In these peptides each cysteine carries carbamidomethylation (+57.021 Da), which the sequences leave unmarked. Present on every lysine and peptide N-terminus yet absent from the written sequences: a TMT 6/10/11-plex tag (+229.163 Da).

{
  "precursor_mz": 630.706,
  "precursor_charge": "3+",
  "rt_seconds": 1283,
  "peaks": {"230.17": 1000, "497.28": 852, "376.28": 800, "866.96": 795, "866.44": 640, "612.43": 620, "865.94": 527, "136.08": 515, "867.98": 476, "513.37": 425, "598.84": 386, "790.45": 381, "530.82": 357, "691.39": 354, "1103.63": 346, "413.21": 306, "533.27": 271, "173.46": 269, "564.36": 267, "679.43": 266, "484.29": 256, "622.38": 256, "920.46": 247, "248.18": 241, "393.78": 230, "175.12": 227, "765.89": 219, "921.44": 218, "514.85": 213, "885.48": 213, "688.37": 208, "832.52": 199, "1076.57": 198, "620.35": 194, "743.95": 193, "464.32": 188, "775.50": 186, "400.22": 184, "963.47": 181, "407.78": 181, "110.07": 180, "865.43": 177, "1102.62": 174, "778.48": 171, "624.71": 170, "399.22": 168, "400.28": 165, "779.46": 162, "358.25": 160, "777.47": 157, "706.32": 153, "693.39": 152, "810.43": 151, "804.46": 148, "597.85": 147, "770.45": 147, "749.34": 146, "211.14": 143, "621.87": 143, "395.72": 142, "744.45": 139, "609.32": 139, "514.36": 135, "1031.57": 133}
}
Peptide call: KQVLTLTDEAASR
Est. probability: 99%
Calculated monoisotopic mass: 1889.0988 Da
Backbone bonds with an ion: 9 of 12
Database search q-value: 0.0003
Residues whose order the peaks leave open: K1-Q2, T7-D8, A11-S12
Peak identities: 175.12 (y1), 230.17 (cleaved tag), 358.25 (b2^2+), 407.78 (b3^2+), 464.32 (b4^2+), 514.85 (b5^2+), 533.27 (y5), 624.71 (precursor-18^3+), 679.43 (b8^2+), 743.95 (b9^2+), 749.34 (y7), 770.45 (b10-18^2+), 779.46 (b10^2+), 963.47 (y9), 1076.57 (y10)

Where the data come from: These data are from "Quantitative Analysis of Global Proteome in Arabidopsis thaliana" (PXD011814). The sample is from Arabidopsis thaliana. Sample conditions: material: seedling. Proteins were proteolysed with trypsin. Instrument: Q Exactive; fragmentation: HCD.